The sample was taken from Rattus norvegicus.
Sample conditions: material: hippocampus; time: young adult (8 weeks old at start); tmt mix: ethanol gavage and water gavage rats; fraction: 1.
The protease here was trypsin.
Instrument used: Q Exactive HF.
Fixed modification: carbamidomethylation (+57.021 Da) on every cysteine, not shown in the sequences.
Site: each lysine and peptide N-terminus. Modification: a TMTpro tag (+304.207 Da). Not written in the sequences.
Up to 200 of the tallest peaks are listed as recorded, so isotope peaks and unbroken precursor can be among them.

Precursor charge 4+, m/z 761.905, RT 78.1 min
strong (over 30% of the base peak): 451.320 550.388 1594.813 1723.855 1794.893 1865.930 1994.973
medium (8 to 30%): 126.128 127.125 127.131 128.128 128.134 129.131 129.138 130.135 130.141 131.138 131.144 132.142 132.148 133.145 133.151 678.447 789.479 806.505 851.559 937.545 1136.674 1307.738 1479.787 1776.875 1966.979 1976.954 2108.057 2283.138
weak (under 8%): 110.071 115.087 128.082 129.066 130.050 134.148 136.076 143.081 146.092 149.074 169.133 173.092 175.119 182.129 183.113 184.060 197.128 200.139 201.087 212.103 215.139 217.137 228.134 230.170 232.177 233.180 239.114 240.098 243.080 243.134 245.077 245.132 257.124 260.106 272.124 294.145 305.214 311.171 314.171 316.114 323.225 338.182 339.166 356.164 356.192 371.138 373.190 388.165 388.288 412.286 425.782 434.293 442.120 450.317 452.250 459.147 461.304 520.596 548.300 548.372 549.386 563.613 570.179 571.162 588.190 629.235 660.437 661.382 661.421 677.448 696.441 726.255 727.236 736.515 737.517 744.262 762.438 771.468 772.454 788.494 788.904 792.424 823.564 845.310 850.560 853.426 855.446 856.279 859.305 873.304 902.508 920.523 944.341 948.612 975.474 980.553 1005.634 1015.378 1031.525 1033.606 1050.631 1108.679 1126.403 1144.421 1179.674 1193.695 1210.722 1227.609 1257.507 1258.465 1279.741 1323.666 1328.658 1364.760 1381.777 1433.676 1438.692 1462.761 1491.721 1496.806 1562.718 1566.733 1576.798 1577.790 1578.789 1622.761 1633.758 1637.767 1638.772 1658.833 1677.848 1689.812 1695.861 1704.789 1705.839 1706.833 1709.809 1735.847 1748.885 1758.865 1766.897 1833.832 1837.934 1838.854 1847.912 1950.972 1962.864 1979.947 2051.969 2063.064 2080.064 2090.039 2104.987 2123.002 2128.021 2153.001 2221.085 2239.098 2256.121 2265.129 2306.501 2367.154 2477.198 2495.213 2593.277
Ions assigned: 115.087 [internal AA-CO]; 126.128 [reporter]; 127.125 [reporter]; 127.131 [reporter]; 128.128 [reporter]; 128.134 [reporter]; 129.131 [reporter]; 129.138 [reporter]; 130.135 [reporter]; 130.141 [reporter]; 131.138 [reporter]; 131.144 [reporter]; 132.142 [reporter]; 132.148 [reporter]; 133.145 [reporter]; 133.151 [reporter]; 134.148 [reporter]; 143.081 [internal AA]; 173.092 [internal EA-CO]; 200.139 [internal QV-CO]; 201.087 [internal EA]; 212.103 [internal NP]; 215.139 [internal EL-CO]; 217.137 [internal LM-CO]; 228.134 [internal QV]; 243.134 [internal EL]; 245.077 [internal DE]; 245.132 [internal LM]; 257.124 [internal QQ]; 260.106 [internal MQ]; 272.124 [internal EAA]; 305.214 [cleaved tag]; 314.171 [internal AEL]; 316.114 [internal DEA]; 356.192 [internal QQV]; 373.190 [internal LMQ]; 388.165 [internal MQQ]; 434.293 [y1-NH3]; 451.320 [y1]; 550.388 [y2]; 660.437 [y3-H2O]; 661.382 [y9²⁺]; 661.421 [y3-NH3]; 678.447 [y3]; 737.517 [b1]; 788.494 [y4-H2O]; 788.904 [b10-H2O²⁺]; 789.479 [y4-NH3]; 806.505 [y4]; 823.564 [a2]; 851.559 [b2]; 853.426 [b11-H2O²⁺]; 920.523 [y5-NH3]; 937.545 [y5]; 948.612 [b3]; 1005.634 [b4]; 1033.606 [y6-NH3]; 1050.631 [y6]; 1108.679 [a5]; 1136.674 [b5]; 1179.674 [y7]; 1193.695 [b6]; 1279.741 [a7]; 1307.738 [b7]; 1364.760 [b8]; 1462.761 [b9-NH3]; 1479.787 [b9]; 1576.798 [b10-H2O]; 1577.790 [b10-H2O M+1]; 1578.789 [b10-H2O M+2]; 1594.813 [b10]; 1695.861 [a11]; 1705.839 [b11-H2O]; 1706.833 [b11-H2O M+1]; 1723.855 [b11]; 1766.897 [a12]; 1776.875 [b12-H2O]; 1794.893 [b12]; 1837.934 [a13]; 1847.912 [b13-H2O]; 1865.930 [b13]; 1966.979 [a14]; 1976.954 [b14-H2O]; 1994.973 [b14]; 2080.064 [a15]; 2090.039 [b15-H2O]; 2108.057 [b15]; 2221.085 [b16-H2O]; 2239.098 [b16]; 2367.154 [b17]; 2477.198 [b18-H2O]; 2495.213 [b18]
Candidates, best first:
1. KNPGMGNGDDEAAELMQQVK	secure
PTMs: only the fixed ones
Matched intensity: 87%